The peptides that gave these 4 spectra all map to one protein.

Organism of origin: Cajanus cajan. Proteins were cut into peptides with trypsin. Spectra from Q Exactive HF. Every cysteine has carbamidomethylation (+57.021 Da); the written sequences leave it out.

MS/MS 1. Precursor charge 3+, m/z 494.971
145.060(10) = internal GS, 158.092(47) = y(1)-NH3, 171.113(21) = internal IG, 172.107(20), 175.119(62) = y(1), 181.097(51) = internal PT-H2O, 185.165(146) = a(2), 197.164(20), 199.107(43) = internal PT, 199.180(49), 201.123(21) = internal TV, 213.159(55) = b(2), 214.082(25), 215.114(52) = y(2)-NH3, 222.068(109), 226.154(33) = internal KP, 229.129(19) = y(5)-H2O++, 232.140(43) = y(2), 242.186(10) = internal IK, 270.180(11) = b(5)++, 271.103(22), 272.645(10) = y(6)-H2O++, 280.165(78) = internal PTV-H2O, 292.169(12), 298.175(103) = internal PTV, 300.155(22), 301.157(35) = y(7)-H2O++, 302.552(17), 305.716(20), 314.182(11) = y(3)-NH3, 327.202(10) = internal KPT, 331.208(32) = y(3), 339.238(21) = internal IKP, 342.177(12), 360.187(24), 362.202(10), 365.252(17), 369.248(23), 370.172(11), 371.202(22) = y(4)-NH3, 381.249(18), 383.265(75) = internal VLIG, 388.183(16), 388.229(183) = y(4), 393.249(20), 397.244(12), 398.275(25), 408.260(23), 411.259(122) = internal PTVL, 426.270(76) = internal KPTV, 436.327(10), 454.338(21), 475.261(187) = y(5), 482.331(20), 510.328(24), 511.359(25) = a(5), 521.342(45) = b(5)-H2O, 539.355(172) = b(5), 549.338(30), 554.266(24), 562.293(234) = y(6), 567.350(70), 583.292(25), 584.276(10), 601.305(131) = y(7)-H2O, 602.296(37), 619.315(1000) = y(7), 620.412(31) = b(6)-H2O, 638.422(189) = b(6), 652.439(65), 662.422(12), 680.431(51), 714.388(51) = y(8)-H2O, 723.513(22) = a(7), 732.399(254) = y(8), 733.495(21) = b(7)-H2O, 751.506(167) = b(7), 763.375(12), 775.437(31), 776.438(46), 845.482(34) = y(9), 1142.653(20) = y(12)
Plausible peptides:
1. VIKPTVLIGSSGVGR	99%

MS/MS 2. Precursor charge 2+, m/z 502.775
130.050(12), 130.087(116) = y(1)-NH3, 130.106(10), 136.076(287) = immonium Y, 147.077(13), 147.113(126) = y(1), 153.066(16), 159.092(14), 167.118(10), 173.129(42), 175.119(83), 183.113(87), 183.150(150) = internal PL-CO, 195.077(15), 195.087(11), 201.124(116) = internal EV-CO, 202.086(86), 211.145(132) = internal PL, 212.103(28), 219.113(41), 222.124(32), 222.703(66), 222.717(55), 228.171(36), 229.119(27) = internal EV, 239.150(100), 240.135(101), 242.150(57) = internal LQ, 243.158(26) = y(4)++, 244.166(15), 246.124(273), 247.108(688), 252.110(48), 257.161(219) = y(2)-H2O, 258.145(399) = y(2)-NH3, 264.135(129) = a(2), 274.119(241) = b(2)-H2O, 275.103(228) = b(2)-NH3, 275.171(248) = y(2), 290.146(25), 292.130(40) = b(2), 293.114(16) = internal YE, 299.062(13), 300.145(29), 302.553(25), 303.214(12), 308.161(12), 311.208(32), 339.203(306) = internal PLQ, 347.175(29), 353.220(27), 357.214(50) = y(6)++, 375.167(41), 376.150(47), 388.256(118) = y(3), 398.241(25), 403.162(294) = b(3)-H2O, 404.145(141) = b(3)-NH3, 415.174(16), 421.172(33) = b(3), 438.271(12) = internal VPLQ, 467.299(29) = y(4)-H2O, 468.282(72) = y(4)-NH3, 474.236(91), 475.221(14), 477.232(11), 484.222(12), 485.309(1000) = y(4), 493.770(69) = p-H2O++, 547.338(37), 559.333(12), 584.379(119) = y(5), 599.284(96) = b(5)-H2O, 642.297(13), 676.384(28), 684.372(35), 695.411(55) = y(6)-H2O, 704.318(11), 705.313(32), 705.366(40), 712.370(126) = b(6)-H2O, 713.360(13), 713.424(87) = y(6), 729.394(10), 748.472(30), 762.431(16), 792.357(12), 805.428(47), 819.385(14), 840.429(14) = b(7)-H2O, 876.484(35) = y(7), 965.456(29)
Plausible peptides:
1. QYEVPLQK	99%

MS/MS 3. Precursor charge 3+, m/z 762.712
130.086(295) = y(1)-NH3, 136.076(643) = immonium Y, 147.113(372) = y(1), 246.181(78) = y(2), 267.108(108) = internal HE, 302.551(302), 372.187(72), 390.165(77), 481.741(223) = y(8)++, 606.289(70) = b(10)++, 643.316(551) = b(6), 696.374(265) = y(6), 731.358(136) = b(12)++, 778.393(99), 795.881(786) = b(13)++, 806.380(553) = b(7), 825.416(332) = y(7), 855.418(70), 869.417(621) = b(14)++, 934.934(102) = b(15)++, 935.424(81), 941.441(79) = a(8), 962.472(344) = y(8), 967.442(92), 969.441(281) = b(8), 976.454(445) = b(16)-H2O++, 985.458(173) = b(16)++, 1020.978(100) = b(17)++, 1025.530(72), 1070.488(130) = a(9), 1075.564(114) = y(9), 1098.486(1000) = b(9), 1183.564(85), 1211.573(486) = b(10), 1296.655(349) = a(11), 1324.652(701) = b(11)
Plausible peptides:
1. RATGQEYYELLHEFMTAVK	99%

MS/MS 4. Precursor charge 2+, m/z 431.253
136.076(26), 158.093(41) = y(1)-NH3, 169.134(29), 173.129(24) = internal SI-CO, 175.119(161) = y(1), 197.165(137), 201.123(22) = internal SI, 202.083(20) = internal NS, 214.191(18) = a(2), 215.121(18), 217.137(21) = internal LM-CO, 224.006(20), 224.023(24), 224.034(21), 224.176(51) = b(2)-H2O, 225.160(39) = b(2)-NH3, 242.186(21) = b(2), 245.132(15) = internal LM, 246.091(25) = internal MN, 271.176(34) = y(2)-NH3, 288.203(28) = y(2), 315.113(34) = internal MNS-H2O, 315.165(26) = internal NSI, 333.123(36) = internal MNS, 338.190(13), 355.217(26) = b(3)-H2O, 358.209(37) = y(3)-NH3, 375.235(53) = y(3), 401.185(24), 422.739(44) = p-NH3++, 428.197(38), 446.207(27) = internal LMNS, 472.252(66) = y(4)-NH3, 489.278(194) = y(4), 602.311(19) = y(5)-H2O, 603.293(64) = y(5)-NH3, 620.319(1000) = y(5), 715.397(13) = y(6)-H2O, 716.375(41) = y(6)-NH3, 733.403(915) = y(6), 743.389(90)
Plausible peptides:
1. KLMNSIR	99%

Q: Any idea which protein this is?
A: Malic enzyme (KK1_016168, A0A151T3P8).

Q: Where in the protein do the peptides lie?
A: KLMNSIR (94-100), QYEVPLQK (101-108), RATGQEYYELLHEFMTAVK (272-290), VIKPTVLIGSSGVGR (429-443).

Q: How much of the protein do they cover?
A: That is 49 of 611 residues, so 8%.